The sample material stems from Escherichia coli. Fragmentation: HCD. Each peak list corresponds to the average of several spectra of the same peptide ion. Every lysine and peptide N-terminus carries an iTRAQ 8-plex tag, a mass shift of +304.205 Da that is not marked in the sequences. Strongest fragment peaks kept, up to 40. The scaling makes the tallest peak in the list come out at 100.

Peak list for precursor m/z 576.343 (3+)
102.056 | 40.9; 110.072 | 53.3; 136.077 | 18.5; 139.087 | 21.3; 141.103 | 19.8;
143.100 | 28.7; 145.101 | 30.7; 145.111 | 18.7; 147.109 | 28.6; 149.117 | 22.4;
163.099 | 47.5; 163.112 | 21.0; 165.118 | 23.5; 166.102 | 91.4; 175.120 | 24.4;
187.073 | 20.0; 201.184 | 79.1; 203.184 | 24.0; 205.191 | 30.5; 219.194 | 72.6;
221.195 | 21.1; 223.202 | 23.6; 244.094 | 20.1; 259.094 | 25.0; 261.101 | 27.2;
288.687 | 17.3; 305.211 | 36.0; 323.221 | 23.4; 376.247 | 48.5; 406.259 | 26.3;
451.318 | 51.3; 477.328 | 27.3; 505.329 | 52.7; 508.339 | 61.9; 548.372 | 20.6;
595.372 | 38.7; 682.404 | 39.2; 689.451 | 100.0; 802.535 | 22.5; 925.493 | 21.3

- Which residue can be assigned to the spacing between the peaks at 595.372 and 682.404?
  With a residue mass of 87.032, serine (S) matches the gap of 87.032.

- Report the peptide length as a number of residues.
  Peptide length = 12 residues.

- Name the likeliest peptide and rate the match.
  TVAILGGESSGK
Certainty: 99%

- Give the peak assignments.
  - 689.451: b4+
- 508.339: y2+
- 505.329: b2+
- 451.318: y1+
- 102.056: E immonium
- 682.404: y4+
- 595.372: y3+
- 305.211: tag ion
- 406.259: b1+
- 802.535: b5+
- 925.493: y7+
- 548.372: a3+
- 244.094: GGE internal

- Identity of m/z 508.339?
  m/z 508.339 corresponds to y2+, i.e. the last 2 residues (GK), charge 1+.

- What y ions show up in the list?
  y1, y2, y3, y4 and y7.

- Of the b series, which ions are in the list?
  b1, b2, b4 and b5.

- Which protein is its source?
  Trifunctional NAD biosynthesis/regulator protein NadR (nadR, P27278), residues 233 to 244.